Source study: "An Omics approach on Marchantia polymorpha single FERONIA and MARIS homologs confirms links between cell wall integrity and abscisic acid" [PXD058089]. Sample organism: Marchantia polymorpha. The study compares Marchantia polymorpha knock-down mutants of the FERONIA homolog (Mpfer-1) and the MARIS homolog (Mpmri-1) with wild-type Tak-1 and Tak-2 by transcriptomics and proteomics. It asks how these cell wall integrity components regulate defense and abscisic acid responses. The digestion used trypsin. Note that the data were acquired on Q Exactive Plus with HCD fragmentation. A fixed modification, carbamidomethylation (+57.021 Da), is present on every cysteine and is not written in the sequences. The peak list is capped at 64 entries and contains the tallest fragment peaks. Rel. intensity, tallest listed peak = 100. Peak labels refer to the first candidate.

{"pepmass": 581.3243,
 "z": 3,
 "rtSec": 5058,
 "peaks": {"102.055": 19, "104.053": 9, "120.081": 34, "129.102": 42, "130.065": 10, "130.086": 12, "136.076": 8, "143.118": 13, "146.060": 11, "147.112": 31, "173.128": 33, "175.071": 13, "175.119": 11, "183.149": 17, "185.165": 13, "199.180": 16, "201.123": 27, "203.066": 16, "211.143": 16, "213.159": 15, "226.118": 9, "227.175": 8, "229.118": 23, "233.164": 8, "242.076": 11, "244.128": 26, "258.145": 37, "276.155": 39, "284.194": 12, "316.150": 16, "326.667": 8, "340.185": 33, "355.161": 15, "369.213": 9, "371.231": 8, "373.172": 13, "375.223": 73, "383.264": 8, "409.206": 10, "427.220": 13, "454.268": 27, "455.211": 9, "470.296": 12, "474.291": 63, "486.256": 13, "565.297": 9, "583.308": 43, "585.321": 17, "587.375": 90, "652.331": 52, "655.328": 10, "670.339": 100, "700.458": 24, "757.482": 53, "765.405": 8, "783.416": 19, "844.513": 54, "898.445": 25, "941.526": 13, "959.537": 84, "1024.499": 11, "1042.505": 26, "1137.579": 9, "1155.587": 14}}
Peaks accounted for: [(147.112, "y1 +K"), (276.155, "y2 +E"), (375.223, "y3 +V"), (474.291, "y4 +V"), (587.375, "y5 +L"), (700.458, "y6 +L"), (757.482, "y7 +G"), (844.513, "y8 +S"), (959.537, "y9 +D"), (244.128, "b2 +KD"), (454.268, "b4 +PL"), (583.308, "b5 +E"), (670.339, "b6 +S"), (783.416, "b7 +I"), (898.445, "b8 +D"), (1042.505, "b10 +SG"), (1155.587, "b11 +L"), (129.102, "y1-H2O"), (130.086, "y1-NH3"), (258.145, "y2-H2O"), (941.526, "y9-H2O"), (226.118, "b2-H2O"), (565.297, "b5-H2O"), (652.331, "b6-H2O"), (326.667, "b6-H2O++"), (765.405, "b7-H2O"), (1024.499, "b10-H2O"), (1137.579, "b11-H2O"), (173.128, "internal-SI-CO"), (175.071, "internal-DS-CO"), (183.149, "internal-PL-CO"), (185.165, "internal-LV-CO"), (199.180, "internal-LL-CO"), (201.123, "internal-SI"), (203.066, "internal-DS"), (211.143, "internal-PL"), (213.159, "internal-LV"), (227.175, "internal-LL"), (229.118, "internal-ID"), (284.194, "internal-GLL"), (316.150, "internal-SID"), (340.185, "internal-PLE"), (371.231, "internal-SGLL"), (373.172, "internal-IDSG"), (383.264, "internal-GLLV"), (427.220, "internal-PLES"), (455.211, "internal-DPLE"), (655.328, "internal-PLESID"), (102.055, "imm E")]
Ranked matches:
#1 KDPLESIDSGLLVVEK, very high, 99%
Elemental formula: C77H132N18O27 | Calculated monoisotopic mass: 1740.9509 Da | Precursor mass error: +0.1 ppm | Explained intensity: 88% | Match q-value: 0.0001 | Source protein: Mg-protoporphyrin IX chelatase (AXG93_698s1030, A0A176VEP4) | Position in protein: 410-425 | Protein's organism: Marchantia polymorpha | Stretches of unproven order: K1-D2, P3-L4